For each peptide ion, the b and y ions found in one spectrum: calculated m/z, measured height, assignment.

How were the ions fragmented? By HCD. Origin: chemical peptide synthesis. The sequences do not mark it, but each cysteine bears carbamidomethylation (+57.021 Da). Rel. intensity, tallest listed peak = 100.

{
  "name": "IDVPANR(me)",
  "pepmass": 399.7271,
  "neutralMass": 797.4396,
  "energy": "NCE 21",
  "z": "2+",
  "msms": {"189.135": [1, "y1"], "229.118": [33, "b2"], "236.137": [18, "y4++"], "285.672": [18, "y5++"], "328.187": [11, "b3"], "374.215": [4, "y3"], "471.267": [100, "y4"], "570.336": [20, "y5"], "685.363": [17, "y6"]}
}

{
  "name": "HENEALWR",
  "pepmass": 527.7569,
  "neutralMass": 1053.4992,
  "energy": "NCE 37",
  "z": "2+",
  "msms": {"175.119": [45, "y1"], "267.109": [58, "b2"], "361.198": [13, "y2"], "381.152": [4, "b3"], "474.282": [9, "y3"], "510.194": [4, "b4"], "545.319": [37, "y4"], "581.231": [10, "b5"], "674.362": [17, "y5"], "694.315": [9, "b6"], "788.405": [97, "y6"], "917.448": [100, "y7"]}
}

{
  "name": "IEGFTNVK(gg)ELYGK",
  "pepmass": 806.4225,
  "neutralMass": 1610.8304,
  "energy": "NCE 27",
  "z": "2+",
  "msms": {"147.113": [12, "y1"], "204.134": [66, "y2"], "243.134": [63, "b2"], "300.155": [44, "b3"], "367.198": [55, "y3"], "447.224": [13, "b4"], "480.282": [25, "y4"], "502.264": [3, "b8++"], "532.790": [3, "y8++"], "548.271": [8, "b5"], "583.314": [22, "y9++"], "609.324": [44, "y5"], "656.848": [22, "y10++"], "662.314": [7, "b6"], "685.359": [88, "y11++"], "733.370": [6, "b12++"], "749.880": [68, "y12++"], "761.383": [24, "b7"], "851.462": [94, "y6"], "950.531": [39, "y7"], "1003.521": [20, "b8"], "1064.573": [64, "y8"], "1132.563": [13, "b9"], "1165.621": [100, "y9"], "1245.647": [17, "b10"], "1312.690": [15, "y10"], "1369.711": [87, "y11"], "1408.711": [16, "b11"], "1498.754": [13, "y12"]}
}

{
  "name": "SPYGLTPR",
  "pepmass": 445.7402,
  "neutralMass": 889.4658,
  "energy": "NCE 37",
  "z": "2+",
  "msms": {"175.119": [14, "y1"], "185.092": [27, "b2"], "272.172": [14, "y2"], "348.155": [2, "b3"], "373.219": [10, "y3"], "402.224": [5, "y7++"], "405.177": [1, "b4"], "486.303": [12, "y4"], "543.325": [100, "y5"], "706.388": [84, "y6"], "716.361": [2, "b7"], "803.441": [2, "y7"]}
}

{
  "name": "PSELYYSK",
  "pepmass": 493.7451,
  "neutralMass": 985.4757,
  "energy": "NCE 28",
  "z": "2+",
  "msms": {"147.113": [34, "y1"], "185.092": [19, "b2"], "234.145": [19, "y2"], "314.135": [13, "b3"], "397.208": [24, "y3"], "427.219": [10, "b4"], "560.271": [18, "y4"], "590.282": [5, "b5"], "673.356": [18, "y5"], "802.398": [36, "y6"], "889.430": [100, "y7"]}
}

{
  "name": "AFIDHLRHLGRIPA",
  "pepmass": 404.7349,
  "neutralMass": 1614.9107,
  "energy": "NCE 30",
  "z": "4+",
  "msms": {"187.108": [12, "y2"], "219.113": [6, "b2"], "382.232": [4, "y7++"], "390.572": [43, "y10+++"], "428.914": [26, "y11+++"], "460.283": [13, "y8++"], "466.609": [46, "y12+++"], "513.314": [12, "y5"], "515.632": [26, "y13+++"], "516.825": [26, "y9++"], "585.354": [67, "y10++"], "626.398": [6, "y6"], "642.868": [100, "y11++"], "699.410": [19, "y12++"], "763.457": [5, "y7"]}
}

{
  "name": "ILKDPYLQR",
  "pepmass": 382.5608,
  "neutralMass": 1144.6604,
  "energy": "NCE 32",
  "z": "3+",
  "msms": {"175.119": [20, "y1"], "208.634": [1, "y3++"], "227.175": [3, "b2"], "235.652": [2, "b4++"], "303.178": [25, "y2"], "338.692": [8, "y5++"], "355.270": [1, "b3"], "416.262": [51, "y3"], "460.253": [6, "y7++"], "470.297": [8, "b4"], "516.795": [1, "y8++"], "567.350": [4, "b5"], "579.325": [13, "y4"], "676.378": [100, "y5"], "730.413": [3, "b6"], "791.405": [22, "y6"], "919.500": [2, "y7"]}
}

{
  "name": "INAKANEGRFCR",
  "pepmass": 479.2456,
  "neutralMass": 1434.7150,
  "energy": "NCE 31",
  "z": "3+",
  "msms": {"175.119": [2, "y1"], "348.174": [8, "y5++"], "412.695": [1, "y6++"], "427.266": [4, "b4"], "469.717": [7, "y7++"], "482.218": [1, "y3"], "505.235": [37, "y8++"], "569.283": [4, "y9++"], "604.801": [5, "y10++"], "661.823": [100, "y11++"]}
}

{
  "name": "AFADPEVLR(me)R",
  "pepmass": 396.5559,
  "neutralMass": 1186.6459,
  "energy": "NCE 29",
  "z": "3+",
  "msms": {"175.119": [5, "y1"], "219.113": [6, "b2"], "279.198": [5, "y4++"], "392.245": [100, "y6++"], "449.759": [5, "y7++"], "485.277": [22, "y8++"], "557.388": [1, "y4"], "558.812": [5, "y9++"], "783.484": [1, "y6"]}
}